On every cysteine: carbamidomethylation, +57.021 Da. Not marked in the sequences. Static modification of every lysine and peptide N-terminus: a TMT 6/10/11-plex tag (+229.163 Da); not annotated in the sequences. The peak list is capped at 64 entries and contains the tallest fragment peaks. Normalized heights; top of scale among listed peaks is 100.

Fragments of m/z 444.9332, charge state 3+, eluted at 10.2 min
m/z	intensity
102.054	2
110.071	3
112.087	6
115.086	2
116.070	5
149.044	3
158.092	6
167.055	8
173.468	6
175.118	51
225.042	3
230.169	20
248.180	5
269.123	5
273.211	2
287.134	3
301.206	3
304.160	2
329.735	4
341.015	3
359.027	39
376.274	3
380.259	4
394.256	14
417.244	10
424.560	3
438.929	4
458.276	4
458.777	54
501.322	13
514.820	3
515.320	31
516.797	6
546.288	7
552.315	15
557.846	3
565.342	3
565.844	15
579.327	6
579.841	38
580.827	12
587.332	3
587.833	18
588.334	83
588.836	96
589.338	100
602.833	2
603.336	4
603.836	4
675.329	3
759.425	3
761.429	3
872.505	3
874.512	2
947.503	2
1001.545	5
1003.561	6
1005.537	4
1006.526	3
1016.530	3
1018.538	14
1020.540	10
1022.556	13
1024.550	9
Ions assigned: b4²⁺ (458.78), y1 (175.12), b6²⁺ (579.84), b5²⁺ (515.32), cleaved tag (230.17), b3²⁺ (394.26), y3 (417.24), y4 (546.29), y1-NH3 (158.09), Imm-R-NH3 (112.09), y6²⁺ (516.80), prec-H2O³⁺ (438.93), b2²⁺ (329.74), y5 (675.33), y2-NH3 (287.13), b1 (301.21), Imm-E (102.05), y2 (304.16), a1 (273.21)
Candidate: AKEELER
Reliability: near certain, 99%
Modifications: only the fixed ones
Chemical formula: C52[13C]8H103N13[15N]2O18
Calculated monoisotopic mass: 1331.7815 Da
Precursor error: -2.8 ppm
Intensity explained: 33%
Residues the ladder does not order: none

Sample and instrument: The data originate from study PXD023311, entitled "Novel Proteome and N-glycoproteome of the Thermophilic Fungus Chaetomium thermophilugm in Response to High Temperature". Sample origin: Thermochaetoides thermophila. Sample conditions: strain: CGMCC 3.17990; material: mycelium; medium: CCM medium; time: 3 days growth; temperature: 30, 50 and 55 °C mixed in one TMT set; fraction: 7. For digestion, trypsin was used. The mass spectrometer used was Q Exactive Plus, with HCD as the fragmentation method.